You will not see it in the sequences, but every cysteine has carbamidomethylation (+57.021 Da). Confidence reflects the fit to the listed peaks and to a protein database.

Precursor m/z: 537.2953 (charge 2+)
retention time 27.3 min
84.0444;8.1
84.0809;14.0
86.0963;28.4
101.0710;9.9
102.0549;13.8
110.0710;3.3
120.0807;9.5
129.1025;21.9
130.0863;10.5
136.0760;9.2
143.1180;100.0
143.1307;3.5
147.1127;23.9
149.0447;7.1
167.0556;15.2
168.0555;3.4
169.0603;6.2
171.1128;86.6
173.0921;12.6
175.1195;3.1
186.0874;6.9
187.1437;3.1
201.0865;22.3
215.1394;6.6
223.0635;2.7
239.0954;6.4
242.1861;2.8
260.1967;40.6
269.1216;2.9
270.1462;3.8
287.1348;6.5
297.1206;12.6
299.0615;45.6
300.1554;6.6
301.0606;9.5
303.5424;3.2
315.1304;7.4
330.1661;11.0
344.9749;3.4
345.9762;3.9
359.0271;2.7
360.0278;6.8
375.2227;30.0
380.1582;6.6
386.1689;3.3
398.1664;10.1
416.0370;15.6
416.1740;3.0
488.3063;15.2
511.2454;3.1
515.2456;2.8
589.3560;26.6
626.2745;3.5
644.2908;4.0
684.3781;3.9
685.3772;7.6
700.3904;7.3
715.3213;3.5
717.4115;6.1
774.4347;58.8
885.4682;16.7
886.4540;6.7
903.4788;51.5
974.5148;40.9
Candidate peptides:
1) VAEGQTLDLK	99%
Error: -0.4 ppm | Matched intensity: 77% | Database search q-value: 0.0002 | Species: Homo sapiens | Order not shown by the fragments: none
What each peak is: imm. E-H2O at 84.0444; imm. K-NH3 at 84.0809; imm. L/I at 86.0963; imm. Q at 101.0710; imm. E at 102.0549; y1-H2O at 129.1025; y1-NH3 at 130.0863; a2 at 143.1180; y1 at 147.1127; b2 at 171.1128; int(AE-CO) at 173.0921; int(GQ) at 186.0874; int(TL-CO) at 187.1437; int(AE) at 201.0865; int(TL) at 215.1394; y2-H2O at 242.1861; y2 at 260.1967; int(GQT) at 287.1348; int(EGQ-H2O) at 297.1206; b3 at 300.1554; int(EGQ) at 315.1304; int(TLD) at 330.1661; y3 at 375.2227; int(AEGQ) at 386.1689; int(EGQT) at 416.1740; y4 at 488.3063; y5 at 589.3560; y6-NH3 at 700.3904; y6 at 717.4115; y7 at 774.4347; y8-H2O at 885.4682; y8-NH3 at 886.4540; y8 at 903.4788; y9 at 974.5148

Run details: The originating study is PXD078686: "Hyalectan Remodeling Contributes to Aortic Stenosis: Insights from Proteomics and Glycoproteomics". The material is from Homo sapiens. Proteolytic enzyme: trypsin. For these measurements the instrument was Q Exactive HF and fragmentation was done by HCD.